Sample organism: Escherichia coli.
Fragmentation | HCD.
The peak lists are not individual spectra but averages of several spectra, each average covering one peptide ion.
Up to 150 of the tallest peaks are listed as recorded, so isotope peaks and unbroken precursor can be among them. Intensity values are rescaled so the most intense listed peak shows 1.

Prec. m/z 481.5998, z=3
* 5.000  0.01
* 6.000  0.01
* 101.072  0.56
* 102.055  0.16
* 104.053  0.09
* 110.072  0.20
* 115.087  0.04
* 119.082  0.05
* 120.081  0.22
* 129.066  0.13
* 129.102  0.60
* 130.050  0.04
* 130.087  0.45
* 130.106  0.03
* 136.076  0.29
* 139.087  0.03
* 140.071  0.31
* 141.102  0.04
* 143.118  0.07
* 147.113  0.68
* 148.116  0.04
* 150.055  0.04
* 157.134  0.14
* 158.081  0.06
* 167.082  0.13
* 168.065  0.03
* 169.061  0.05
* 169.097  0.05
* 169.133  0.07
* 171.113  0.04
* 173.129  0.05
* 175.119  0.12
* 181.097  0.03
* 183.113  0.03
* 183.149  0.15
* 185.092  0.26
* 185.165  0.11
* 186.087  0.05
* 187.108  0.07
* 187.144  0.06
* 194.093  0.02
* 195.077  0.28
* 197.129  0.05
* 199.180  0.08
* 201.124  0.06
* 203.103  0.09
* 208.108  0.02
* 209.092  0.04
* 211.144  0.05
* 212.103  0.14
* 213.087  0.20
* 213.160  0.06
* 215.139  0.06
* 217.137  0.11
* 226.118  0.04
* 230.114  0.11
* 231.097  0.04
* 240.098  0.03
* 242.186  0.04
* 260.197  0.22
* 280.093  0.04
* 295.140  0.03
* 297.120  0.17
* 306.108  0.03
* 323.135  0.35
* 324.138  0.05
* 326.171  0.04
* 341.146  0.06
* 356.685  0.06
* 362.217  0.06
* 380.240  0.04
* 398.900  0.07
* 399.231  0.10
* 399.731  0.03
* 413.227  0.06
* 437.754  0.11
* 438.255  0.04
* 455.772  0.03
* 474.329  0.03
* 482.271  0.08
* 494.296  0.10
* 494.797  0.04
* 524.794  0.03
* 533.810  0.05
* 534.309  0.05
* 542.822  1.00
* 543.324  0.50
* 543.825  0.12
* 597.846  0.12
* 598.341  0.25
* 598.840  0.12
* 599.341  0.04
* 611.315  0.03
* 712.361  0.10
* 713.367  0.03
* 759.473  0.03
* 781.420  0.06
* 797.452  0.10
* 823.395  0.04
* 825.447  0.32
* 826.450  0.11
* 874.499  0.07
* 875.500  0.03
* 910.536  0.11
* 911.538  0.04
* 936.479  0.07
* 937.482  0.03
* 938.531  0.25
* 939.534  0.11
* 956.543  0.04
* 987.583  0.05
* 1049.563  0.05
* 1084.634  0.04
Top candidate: ETQPIDRETLLK [99%]
Elemental formula: C62H107N17O22 | Protein match: Protein YciN (yciN, P0AB61) | Location: 4-15 | Order not fixed by the main ion series: E1-T2, R7-E8
Explained peaks:
y1 147.113
y2 260.197
y3(2+) 187.144
y4 474.329
y6 759.473
y6(2+) 380.240
y7 874.499
y7(2+) 437.754
y8 987.583
y8(2+) 494.296
y9 1084.634
y9(2+) 542.822
y9(3+) 362.217
b2 231.097
y1-18 129.102
y1-17 130.087
y2-18 242.186
y9-17(2+) 534.309
y10-18(2+) 597.846
y10-17(2+) 598.341
b2-18 213.087
b3-18 341.146
b7-17 823.395
a1 102.055
a2 203.103
PID internal 326.171
PIDR internal 482.271
PIDRE internal 611.315
PIDRET internal 712.361
imm(Q) 101.072
y1-18 iso1 130.106
y1 iso1 148.116
y7(2+) iso1 438.255
y8(2+) iso1 494.797
y9(2+) iso1 543.324
y9(2+) iso2 543.825
y10-17(2+) iso1 598.840
y10-17(2+) iso2 599.341
PIDRET internal iso1 713.367
y7 iso1 875.500